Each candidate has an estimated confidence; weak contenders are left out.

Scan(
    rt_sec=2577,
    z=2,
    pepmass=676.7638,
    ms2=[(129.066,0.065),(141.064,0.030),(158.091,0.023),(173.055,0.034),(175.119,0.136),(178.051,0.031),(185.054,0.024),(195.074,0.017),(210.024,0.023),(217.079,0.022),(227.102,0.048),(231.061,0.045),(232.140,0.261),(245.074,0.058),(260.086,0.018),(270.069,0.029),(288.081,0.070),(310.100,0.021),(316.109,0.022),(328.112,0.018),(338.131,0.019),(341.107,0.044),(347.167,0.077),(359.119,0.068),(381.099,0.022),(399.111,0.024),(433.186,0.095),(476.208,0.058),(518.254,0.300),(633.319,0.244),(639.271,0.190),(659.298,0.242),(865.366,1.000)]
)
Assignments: 175.119: y(1); 232.140: y(2); 347.167: y(3); 476.208: y(4); 639.271: y(5); 865.366: y(7); 433.186: y(7)++; 129.066: b(2); 359.119: b(4); 158.091: y(1)-NH3; 341.107: b(4)-H2O; 173.055: int GD; 217.079: int DE-CO; 227.102: int EP; 231.061: int DD; 245.074: int DE; 288.081: int GDD
Likeliest peptide: AGDDEPEYEDGR
Assignment confidence: 99%
Other candidates: none
Modifications: none | Formula: C54H77N15O26 | Calculated monoisotopic mass: 1351.5164 Da | Mass error: -2.5 ppm | Observed mass: 1351.513 Da

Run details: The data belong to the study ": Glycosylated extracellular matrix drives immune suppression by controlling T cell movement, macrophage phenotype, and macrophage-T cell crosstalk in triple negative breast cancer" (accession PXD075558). The sample under study is from Homo sapiens. Proteolytic enzyme: trypsin. Spectra were acquired on Q Exactive.